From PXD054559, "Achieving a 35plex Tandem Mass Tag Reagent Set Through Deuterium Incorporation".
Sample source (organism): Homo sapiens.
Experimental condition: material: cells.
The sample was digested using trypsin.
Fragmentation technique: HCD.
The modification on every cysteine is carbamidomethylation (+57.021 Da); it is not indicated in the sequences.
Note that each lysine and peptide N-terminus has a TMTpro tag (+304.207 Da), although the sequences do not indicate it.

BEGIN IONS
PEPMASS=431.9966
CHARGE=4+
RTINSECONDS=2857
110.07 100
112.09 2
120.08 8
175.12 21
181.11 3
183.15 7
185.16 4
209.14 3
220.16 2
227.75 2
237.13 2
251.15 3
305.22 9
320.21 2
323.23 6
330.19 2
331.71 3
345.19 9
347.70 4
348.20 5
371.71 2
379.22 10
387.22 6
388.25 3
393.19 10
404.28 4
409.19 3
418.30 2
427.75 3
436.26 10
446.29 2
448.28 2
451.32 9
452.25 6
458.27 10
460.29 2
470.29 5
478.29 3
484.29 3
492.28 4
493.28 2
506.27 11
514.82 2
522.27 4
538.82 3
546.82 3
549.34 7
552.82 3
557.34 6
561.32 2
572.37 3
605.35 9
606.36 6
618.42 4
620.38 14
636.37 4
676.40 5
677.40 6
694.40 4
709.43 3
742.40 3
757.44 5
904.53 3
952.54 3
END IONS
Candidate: MLAHPLHVISM[Oxidation]R [45%] / M[Oxidation]LAHPLHVISMR [40%] / MLAH[Oxidation]PLHVISMR [5%]
Same sequence; the site is what is uncertain.
Protein's organism: Homo sapiens
Measured neutral mass: 1723.957 Da
Annotation for the first candidate:
mz,ion
175.12,y(1) +R
409.19,y(3) +SM[Oxidation]
522.27,y(4) +I
436.26,b(1) +M
549.34,b(2) +L
620.38,b(3) +A
757.44,b(4) +H
379.22,b(4)^2
427.75,b(5)^2 +P
484.29,b(6)^2 +L
552.82,b(7)^2 +H
345.19,y(3)-CH4SO
458.27,y(4)-CH4SO
557.34,y(5)-CH4SO
694.40,y(6)-CH4SO
904.53,y(8)-CH4SO
209.14,internal HV-CO
237.13,internal HV
251.15,internal LH
348.20,internal HPL
110.07,imm. H
112.09,imm. R-NH3
305.22,intact tag